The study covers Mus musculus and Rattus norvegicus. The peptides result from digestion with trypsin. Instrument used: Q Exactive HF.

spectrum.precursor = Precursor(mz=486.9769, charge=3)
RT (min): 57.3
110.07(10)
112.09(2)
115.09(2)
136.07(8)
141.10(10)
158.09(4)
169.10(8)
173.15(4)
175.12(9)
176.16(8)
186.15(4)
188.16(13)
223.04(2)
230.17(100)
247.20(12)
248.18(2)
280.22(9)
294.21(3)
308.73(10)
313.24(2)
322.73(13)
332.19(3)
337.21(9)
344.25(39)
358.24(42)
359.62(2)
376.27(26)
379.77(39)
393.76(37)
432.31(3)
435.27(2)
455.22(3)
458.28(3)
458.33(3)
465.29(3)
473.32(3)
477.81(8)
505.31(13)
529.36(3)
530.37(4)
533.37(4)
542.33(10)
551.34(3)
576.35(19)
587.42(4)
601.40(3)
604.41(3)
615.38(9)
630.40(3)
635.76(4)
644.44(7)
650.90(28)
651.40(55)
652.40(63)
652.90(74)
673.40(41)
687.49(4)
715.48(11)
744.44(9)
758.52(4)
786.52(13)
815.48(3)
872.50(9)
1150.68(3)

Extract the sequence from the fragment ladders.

Precursor m/z 486.9769, charge 3+, neutral mass 1457.909 Da.

Starting from water plus a proton (19.018), the y series reads from the C-terminus:
y1 376.27: +357.25 = K(+229.16)
y2 505.31: +129.04 = E
y3 576.35: +71.04 = A
y4 673.40: +97.05 = P
y5 744.44: +71.04 = A
y6 815.48: +71.04 = A
y7 872.50: +57.02 = G
MH+ minus the last y ion: 586.42 = K(+229.16) with the terminal +229.16

Starting from a proton (1.007), the b series reads from the N-terminus:
b1 587.42: +586.41 = K(+229.16) with the terminal +229.16
b2 644.44: +57.02 = G
b3 715.48: +71.04 = A
b4 786.52: +71.04 = A

It matches (tmt)-K(tmt)GAAPAEK(tmt), which is 1457.917 Da by calculation.

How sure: 99%
Explained peaks:
m/z 230.17: whole tag
m/z 358.24: b3++
m/z 673.40: y4+
m/z 393.76: b4++
m/z 376.27: y1+
m/z 576.35: y3+
m/z 505.31: y2+
m/z 786.52: b4+
m/z 322.73: b2++
m/z 715.48: b3+
m/z 542.33: b7++
m/z 744.44: y5+
m/z 872.50: y7+
m/z 337.21: y4++
m/z 477.81: b6++
m/z 644.44: b2+
m/z 687.49: a3+
m/z 587.42: b1+
m/z 758.52: a4+
m/z 294.21: b1++
m/z 815.48: y6+